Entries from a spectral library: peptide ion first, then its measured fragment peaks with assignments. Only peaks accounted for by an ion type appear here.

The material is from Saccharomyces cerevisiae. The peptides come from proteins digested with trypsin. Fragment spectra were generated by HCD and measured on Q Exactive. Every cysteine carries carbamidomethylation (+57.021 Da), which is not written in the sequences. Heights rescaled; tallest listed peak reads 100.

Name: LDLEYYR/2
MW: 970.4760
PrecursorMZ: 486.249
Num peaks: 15
84.0452 4 Imm-E-H2O
86.0972 100 Imm-L/I
102.0552 3 Imm-E
136.0760 10 Imm-Y
175.1193 8 y1
201.1237 13 a2
215.1390 3 int(LE-CO)
229.1188 16 b2
243.1341 3 int(LE)
321.1549 3 y2-NH3
338.1811 3 y2
501.2444 14 y3
630.2892 14 y4
743.3714 21 y5
858.4038 15 y6
Probability correct: 90%

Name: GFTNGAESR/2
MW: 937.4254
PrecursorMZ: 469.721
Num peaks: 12
74.0609 21 Imm-T
84.0452 27 Imm-E-H2O
120.0813 100 Imm-F
177.1025 89 a2
205.0972 35 b2
262.1523 31 y2
391.1948 24 y3
460.7163 19 precursor-H2O^2
462.2316 17 y4
519.2536 52 y5
633.2953 41 y6
734.3431 41 y7
Probability correct: 99%